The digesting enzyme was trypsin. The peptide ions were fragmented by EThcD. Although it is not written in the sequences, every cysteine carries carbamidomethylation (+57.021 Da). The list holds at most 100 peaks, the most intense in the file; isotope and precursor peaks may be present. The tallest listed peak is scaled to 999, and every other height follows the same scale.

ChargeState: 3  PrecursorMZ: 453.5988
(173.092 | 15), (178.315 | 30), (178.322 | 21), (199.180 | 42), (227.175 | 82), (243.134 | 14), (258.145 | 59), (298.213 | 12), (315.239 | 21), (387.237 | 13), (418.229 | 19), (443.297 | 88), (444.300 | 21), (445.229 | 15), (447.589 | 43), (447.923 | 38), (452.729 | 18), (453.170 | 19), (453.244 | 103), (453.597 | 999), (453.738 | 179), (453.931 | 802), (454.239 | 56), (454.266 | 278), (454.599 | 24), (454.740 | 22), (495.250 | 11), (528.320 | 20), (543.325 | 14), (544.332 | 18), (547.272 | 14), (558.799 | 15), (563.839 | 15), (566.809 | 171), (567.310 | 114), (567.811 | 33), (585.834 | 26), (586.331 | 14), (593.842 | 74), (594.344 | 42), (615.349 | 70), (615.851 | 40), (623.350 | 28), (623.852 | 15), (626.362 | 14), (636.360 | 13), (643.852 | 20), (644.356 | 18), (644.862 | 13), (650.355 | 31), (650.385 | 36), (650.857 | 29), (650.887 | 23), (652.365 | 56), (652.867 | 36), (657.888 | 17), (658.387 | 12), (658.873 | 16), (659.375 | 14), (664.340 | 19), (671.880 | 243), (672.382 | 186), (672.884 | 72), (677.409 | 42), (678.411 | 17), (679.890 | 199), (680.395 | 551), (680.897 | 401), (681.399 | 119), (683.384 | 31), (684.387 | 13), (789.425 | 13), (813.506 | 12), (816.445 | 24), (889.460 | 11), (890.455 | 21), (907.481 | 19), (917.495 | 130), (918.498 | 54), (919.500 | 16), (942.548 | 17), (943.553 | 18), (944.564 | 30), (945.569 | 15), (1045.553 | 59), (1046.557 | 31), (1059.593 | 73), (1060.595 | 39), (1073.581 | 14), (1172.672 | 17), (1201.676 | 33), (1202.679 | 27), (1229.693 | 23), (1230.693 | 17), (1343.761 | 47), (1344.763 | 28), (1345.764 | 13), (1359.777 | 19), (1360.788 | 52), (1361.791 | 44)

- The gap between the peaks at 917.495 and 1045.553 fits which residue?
  They sit 128.058 apart, and that matches glutamine (Q) (residue mass 128.059).

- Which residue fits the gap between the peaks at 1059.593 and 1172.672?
  Subtraction gives 113.079, which matches the residue mass of leucine or isoleucine (L/I) (113.084).

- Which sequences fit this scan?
  1. LLAQHPLPGDLGK (99%)

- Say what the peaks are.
  199.180: a2
227.175: b2
298.213: b3
315.239: c3
387.237: b7(2+)
443.297: c4
444.300: c4+i
447.589: parent-H2O(3+)
447.923: parent-H2O(3+)+i
453.597: parent(3+)
453.931: parent(3+)+i
454.266: parent(3+)+2i
454.599: parent(3+)+3i
558.799: z11(2+)
566.809: y11(2+)
567.310: y11(2+)+i
567.811: y11(2+)+2i
615.349: c12(2+)
615.851: c12(2+)+i
623.350: y12(2+)
623.852: y12(2+)+i
679.890: parent(2+)
683.384: z7
684.387: z7+H
917.495: z9
918.498: z9+H
919.500: z9+H+i
943.553: c9-H
944.564: c9
945.569: c9+i
1045.553: z10
1046.557: z10+H
1059.593: c10
1060.595: c10+i
1172.672: c11
1229.693: c12
1230.693: c12+i

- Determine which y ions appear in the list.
  y11 and y12.

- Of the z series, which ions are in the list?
  z7, z9, z10 and z11.